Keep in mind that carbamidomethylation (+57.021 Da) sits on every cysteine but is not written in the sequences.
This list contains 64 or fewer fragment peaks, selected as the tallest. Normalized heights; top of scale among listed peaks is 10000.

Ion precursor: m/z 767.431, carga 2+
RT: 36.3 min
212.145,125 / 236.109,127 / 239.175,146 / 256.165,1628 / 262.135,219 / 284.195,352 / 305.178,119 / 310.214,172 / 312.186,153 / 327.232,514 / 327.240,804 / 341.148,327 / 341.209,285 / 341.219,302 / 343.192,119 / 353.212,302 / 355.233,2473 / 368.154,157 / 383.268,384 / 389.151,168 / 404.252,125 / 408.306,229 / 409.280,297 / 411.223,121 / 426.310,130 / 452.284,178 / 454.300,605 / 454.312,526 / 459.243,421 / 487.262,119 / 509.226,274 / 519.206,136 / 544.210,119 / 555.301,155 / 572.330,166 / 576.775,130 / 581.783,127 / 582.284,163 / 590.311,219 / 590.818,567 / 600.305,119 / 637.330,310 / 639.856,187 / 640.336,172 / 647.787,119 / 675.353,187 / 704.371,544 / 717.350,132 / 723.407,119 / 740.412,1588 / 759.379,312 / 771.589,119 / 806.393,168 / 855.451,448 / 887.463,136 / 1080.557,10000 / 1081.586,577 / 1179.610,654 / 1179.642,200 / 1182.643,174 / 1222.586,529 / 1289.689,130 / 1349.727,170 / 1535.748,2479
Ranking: {"AIAVVPQDPALFHR": "99%"}
Modified residues: none
Monoisotopic mass: 1532.8463 Da
Bond coverage: 8 of 13
Organism: Caulobacter vibrioides
Observed mass: 1532.847 Da
Stretches of unproven order: A1-I2, P6-Q7, P9-A10, F12-R14
Explained peaks: 256.165 -> b3, 284.195 -> int(IAV), 327.240 -> a4, 355.233 -> b4, 454.300 -> b5, 459.243 -> y3, 555.301 -> y4-NH3, 572.330 -> y4, 590.311 -> y10^2, 639.856 -> y11^2, 740.412 -> y6, 855.451 -> y7, 1080.557 -> y9, 1179.642 -> y10, 1349.727 -> y12
Probable co-eluting peptide: ALEAGGAFDGGWVASK/2 at m/z 768.38, with 404.252 -> y4, 704.371 -> y7, 717.350 -> b8, 1222.586 -> y13

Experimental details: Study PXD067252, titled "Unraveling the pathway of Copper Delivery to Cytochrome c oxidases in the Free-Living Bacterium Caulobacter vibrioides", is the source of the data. The sample derives from Caulobacter vibrioides NA1000. Sample conditions: strain: NA1000; material: whole cells. The proteins had been digested by trypsin. Measurements were performed with timsTOF Pro as the instrument.